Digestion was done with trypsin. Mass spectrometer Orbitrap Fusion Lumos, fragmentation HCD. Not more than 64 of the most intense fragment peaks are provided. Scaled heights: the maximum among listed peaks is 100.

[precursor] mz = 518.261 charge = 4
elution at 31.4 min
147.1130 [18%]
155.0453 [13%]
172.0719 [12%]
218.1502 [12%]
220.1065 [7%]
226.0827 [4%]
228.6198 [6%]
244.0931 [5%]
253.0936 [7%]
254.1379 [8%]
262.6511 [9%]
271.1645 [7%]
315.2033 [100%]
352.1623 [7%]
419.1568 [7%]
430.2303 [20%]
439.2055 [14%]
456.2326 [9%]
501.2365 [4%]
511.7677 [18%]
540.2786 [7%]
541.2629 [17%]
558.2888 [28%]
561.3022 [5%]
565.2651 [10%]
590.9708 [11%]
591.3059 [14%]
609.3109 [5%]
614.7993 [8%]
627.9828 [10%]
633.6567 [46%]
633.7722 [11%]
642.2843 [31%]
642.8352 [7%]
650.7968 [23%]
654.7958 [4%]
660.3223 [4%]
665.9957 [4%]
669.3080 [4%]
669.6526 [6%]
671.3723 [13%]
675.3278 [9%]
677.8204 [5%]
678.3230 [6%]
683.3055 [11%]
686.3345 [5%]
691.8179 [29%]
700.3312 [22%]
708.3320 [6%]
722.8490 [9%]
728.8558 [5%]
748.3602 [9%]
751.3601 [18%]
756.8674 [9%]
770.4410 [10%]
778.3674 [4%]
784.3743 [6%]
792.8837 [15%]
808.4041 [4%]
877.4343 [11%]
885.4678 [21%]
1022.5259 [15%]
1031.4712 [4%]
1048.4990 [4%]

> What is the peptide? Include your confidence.
GNQRIGC[Carbamidomethyl]YVHDVIQDPAK - 99%

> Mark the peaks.
147.1130: y1; 155.0453: b2-NH3; 172.0719: b2; 218.1502: y2; 220.1065: b4-NH3++; 228.6198: b4++; 244.0931: internal QD; 253.0936: internal HD; 315.2033: y3; 352.1623: internal VHD; 430.2303: y4; 439.2055: b4-NH3; 456.2326: b4; 511.7677: y9++; 540.2786: y5-H2O; 541.2629: y5-NH3; 558.2888: y5; 561.3022: y10++; 590.9708: y15+++; 591.3059: y15+++ iso1; 609.3109: b6-NH3; 633.6567: y16+++; 642.2843: b11-NH3++; 642.8352: y11++; 650.7968: b11++; 671.3723: y6; 691.8179: b12-NH3++; 700.3312: b12++; 722.8490: y12++; 748.3602: b13-NH3++; 751.3601: y13++; 756.8674: b13++; 770.4410: y7; 877.4343: y15-NH3++; 885.4678: y8; 1022.5259: y9; 1031.4712: b9-NH3; 1048.4990: b9

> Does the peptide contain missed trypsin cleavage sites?
Yes, 1; the enzyme did not cut after R4.

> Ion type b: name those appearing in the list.
b2, b4, b9, b11, b12 and b13.

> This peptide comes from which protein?
Tyrosine-protein phosphatase non-receptor type 13 (PTPN13, Q12923, Homo sapiens), residues 1806 to 1823.